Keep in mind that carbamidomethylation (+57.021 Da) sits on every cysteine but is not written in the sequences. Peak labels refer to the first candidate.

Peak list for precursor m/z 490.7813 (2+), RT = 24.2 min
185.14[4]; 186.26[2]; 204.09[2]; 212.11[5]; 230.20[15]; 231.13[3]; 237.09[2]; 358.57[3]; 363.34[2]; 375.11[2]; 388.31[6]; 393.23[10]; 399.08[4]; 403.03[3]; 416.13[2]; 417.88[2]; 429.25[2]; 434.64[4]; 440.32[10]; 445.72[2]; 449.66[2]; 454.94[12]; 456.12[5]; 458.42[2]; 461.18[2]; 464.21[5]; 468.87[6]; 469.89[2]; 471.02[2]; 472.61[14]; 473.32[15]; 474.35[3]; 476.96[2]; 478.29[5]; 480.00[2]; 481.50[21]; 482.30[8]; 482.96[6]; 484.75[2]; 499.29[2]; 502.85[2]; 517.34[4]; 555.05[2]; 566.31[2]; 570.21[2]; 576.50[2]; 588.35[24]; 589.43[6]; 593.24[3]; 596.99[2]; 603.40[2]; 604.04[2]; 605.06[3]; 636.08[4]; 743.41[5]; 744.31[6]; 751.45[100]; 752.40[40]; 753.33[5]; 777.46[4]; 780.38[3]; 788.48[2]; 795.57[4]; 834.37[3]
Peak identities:
212.11 → b2-H2O
230.20 → b2
388.31 → y4
393.23 → b3
440.32 → y8(2+)
464.21 → b4
499.29 → y5-H2O
517.34 → y5
588.35 → y6
589.43 → y6 M+1
593.24 → b5
751.45 → y7
752.40 → y7 M+1
777.46 → b7
834.37 → b8
Interpretation: TKYAEALGK
How sure: very high, 99%
Close rivals: nothing close
Modifications: none; Formula: C44H73N11O14; Calculated monoisotopic mass: 979.5338 Da; Error: +14.5 ppm; Bond coverage: 7 of 8; Observed mass: 979.548 Da; Order not fixed by the main ion series: A6-L7

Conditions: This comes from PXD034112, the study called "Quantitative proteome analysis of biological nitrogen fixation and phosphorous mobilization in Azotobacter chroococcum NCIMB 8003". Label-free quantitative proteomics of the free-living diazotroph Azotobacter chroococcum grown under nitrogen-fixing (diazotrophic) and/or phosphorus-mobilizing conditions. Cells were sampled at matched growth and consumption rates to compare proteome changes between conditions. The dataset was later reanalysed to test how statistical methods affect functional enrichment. Conditions of this sample: organism: Azotobacter chroococcum; strain: NCIMB 8003; material: cells. Proteins were proteolysed with trypsin. Instrument: Orbitrap Fusion; fragmentation: CID. Expect fragment mass errors of up to 0.5 m/z.